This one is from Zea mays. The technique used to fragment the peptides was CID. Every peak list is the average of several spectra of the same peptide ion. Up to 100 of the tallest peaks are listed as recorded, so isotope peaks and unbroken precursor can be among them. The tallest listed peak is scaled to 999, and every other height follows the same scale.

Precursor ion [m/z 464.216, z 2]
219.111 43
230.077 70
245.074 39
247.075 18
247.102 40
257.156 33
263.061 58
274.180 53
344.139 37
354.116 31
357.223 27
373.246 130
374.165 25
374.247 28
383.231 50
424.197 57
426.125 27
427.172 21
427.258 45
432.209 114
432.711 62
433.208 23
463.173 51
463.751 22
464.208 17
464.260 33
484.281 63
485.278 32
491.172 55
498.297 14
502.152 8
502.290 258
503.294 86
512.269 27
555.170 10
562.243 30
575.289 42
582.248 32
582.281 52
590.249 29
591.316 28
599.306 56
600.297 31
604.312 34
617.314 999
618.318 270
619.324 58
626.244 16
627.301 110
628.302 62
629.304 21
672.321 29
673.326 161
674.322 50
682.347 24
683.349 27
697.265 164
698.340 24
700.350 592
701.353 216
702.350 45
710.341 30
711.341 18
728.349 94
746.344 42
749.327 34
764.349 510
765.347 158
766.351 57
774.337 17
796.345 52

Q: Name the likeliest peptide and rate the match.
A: YM[Oxidation]DEVVR 0.99

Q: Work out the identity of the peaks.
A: [(245.074, "int DE"), (247.102, "b2-CH4SO"), (257.156, "y2-NH3"), (263.061, "int M[Oxidation]D"), (274.180, "y2"), (344.139, "int DEV"), (373.246, "y3"), (374.165, "y6-NH3++"), (374.247, "y3 13C"), (426.125, "b3"), (432.209, "precursor-CH4SO++"), (432.711, "precursor-CH4SO++ 13C"), (433.208, "precursor-CH4SO++ 13C2"), (464.208, "precursor++"), (484.281, "y4-H2O"), (485.278, "y4-H2O 13C"), (491.172, "b4-CH4SO"), (502.290, "y4"), (503.294, "y4 13C"), (555.170, "b4"), (599.306, "y5-H2O"), (617.314, "y5"), (618.318, "y5 13C"), (619.324, "y5 13C2"), (700.350, "y6-CH4SO"), (701.353, "y6-CH4SO 13C"), (702.350, "y6-CH4SO 13C2"), (746.344, "y6-H2O"), (764.349, "y6"), (765.347, "y6 13C"), (766.351, "y6 13C2")]

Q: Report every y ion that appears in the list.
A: y2, y3, y4, y5 and y6.

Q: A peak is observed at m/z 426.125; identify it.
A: Peak m/z 426.125 -> b3: the first 3 residues (YMD), charge 1+.

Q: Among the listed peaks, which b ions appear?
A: b3 and b4.